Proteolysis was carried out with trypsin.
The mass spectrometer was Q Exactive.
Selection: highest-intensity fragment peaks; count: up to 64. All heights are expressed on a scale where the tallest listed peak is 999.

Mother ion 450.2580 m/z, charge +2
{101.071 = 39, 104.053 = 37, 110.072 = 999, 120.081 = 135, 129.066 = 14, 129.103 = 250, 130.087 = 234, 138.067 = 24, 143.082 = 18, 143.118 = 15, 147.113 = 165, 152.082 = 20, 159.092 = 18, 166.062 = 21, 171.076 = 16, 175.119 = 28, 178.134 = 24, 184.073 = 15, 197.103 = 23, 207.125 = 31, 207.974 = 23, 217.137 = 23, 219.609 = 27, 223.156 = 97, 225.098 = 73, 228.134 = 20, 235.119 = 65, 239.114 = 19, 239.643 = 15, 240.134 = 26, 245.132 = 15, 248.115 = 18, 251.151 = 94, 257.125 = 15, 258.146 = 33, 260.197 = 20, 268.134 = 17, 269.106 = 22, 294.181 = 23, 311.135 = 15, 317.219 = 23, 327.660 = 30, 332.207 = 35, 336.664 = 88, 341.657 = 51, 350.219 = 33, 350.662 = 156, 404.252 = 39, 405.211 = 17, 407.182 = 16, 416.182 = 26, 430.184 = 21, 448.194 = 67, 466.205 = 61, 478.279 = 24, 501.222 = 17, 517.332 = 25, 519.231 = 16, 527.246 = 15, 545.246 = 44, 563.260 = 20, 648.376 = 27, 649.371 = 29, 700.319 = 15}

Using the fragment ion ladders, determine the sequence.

With m/z 450.2580 and charge 2+, the precursor has a neutral mass of 898.501 Da.

Start at 19.018 (water plus a proton) and follow the y series from the C-terminus:
y1 147.113: +128.095 = K
y2 294.181: +147.068 = F
y 649.371: +355.190 = a gap, left open
From the final y ion to the whole peptide (MH+): 250.14 = a gap consistent with H + L/I

Here is the b series, read from the N-terminus and starting from a proton (1.007):
b2 251.151: +250.144 = a gap consistent with H + L/I
b3 350.219: +99.068 = V
b4 478.279: +128.060 = Q
The whole peptide (MH+ - H2O) lies 403.22 above the last b ion, matching a gap, left open

From b 478.279, y 294.181 and the neutral mass: 128.06 = Q

Reading, N- to C-terminus: [250.144]VQQFK (unresolved stretches are given as masses).

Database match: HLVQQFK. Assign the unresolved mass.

The gap of 250.144 is HL, calculated 250.143.
Whole peptide: calculated 898.502 Da, measured 898.501.

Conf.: 98%
Annotation:
101.071 → Imm-Q
110.072 → Imm-H
120.081 → Imm-F
129.103 → y1-H2O
130.087 → y1-NH3
147.113 → y1
223.156 → a2
228.134 → int. VQ
239.643 → b4 2+
251.151 → b2
257.125 → int. QQ
294.181 → y2
332.207 → b3-H2O
350.219 → b3
405.211 → y3-NH3
478.279 → b4
649.371 → y5